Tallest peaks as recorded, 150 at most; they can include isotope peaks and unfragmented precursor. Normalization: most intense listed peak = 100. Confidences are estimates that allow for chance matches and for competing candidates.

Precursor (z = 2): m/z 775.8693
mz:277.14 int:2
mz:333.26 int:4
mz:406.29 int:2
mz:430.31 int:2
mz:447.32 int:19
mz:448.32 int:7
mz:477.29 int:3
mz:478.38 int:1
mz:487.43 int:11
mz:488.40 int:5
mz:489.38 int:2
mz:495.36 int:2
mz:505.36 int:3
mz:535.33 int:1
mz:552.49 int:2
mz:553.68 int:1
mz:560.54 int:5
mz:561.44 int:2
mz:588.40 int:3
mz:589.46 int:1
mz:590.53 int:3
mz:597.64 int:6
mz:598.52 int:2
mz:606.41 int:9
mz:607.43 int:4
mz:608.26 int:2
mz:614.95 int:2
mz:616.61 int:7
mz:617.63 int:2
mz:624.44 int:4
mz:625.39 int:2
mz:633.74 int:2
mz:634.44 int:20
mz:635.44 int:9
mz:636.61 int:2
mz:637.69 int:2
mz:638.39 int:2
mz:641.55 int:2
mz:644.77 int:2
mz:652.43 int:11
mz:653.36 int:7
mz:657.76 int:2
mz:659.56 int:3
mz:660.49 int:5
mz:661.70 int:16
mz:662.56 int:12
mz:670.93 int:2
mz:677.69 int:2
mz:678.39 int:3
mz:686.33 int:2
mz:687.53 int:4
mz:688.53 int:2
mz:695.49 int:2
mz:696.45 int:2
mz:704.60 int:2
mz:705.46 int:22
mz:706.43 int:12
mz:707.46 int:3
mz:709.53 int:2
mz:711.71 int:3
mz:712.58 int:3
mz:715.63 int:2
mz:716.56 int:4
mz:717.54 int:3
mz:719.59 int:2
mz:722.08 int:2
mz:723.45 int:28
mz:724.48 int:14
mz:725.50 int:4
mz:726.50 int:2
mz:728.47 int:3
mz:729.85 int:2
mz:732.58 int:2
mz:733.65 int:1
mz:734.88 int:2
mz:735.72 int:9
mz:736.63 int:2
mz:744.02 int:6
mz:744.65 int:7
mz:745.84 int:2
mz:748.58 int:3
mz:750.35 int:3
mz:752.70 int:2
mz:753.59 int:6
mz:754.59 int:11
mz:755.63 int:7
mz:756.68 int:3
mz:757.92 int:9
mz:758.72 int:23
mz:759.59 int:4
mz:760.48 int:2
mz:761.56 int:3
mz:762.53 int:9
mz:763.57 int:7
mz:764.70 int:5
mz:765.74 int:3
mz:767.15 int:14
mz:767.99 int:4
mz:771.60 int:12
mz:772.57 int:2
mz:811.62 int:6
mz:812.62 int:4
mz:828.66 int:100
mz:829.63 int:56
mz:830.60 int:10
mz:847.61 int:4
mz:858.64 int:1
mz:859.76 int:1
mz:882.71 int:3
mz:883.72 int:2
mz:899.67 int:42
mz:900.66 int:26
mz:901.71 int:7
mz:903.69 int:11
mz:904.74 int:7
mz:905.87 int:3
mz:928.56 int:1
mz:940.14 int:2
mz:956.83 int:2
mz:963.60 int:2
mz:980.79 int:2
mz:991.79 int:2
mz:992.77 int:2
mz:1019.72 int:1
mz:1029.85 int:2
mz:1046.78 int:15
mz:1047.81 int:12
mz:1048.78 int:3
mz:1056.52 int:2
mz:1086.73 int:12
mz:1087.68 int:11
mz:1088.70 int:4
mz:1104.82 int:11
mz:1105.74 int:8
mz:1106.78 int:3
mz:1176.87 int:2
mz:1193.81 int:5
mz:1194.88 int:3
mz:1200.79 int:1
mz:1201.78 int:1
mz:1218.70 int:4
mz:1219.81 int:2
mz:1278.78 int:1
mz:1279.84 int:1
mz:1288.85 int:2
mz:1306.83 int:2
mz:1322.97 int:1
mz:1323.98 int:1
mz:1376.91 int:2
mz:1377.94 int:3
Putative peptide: EVEM[+15.9949]FAGPNINSAR
How sure: 0.99
Could also be: none found
Modifications: oxidation on M4
Chemical formula: C65H103N19O23S
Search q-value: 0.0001
From protein: Peroxidase (SELMODRAFT_145932, D8RCJ2)
Protein's organism: Selaginella moellendorffii
Observed mass: 1549.724 Da
Stretches of unproven order: E1-E3, P8-N9, S12-A13
What each peak is: y4 = 447.32 | y4 isotope = 448.32 | a4 = 477.29 | b4-H2O = 487.43 | b4-H2O isotope = 488.40 | b4 = 505.36 | y5 = 560.54 | y5 isotope = 561.44 | a5 = 624.44 | b5-H2O = 634.44 | b5-H2O isotope = 635.44 | b5 = 652.43 | b6-H2O = 705.46 | b6-H2O isotope = 706.43 | b6 = 723.45 | b6 isotope = 724.48 | y7-H2O = 753.59 | y7-NH3 = 754.59 | b7-H2O = 762.53 | precursor-H2O++ = 767.15 | y7 = 771.60 | y7 isotope = 772.57 | y8-NH3 = 811.62 | y8-NH3 isotope = 812.62 | y8 = 828.66 | y8 isotope = 829.63 | y9-NH3 = 882.71 | y9-NH3 isotope = 883.72 | y9 = 899.67 | y9 isotope = 900.66 | a9 = 963.60 | y10 = 1046.78 | y10 isotope = 1047.81 | b10-H2O = 1086.73 | b10 = 1104.82 | b10 isotope = 1105.74 | y11 = 1193.81 | y11 isotope = 1194.88 | b11 = 1218.70 | b11 isotope = 1219.81 | b13 = 1376.91

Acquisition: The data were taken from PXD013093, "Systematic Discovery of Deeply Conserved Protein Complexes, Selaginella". The biological material was derived from Selaginella moellendorffii. Co-fractionation mass spectrometry of a native protein extract from the spike moss Selaginella moellendorffii to discover conserved protein complexes. One extract from green tissue was separated by size exclusion chromatography and by a triple-column ion exchange series, and each fraction was analysed by LC-MS/MS. Digestion enzyme: trypsin. Instrument | Orbitrap Fusion Lumos. Expect fragment mass errors of up to 0.5 m/z.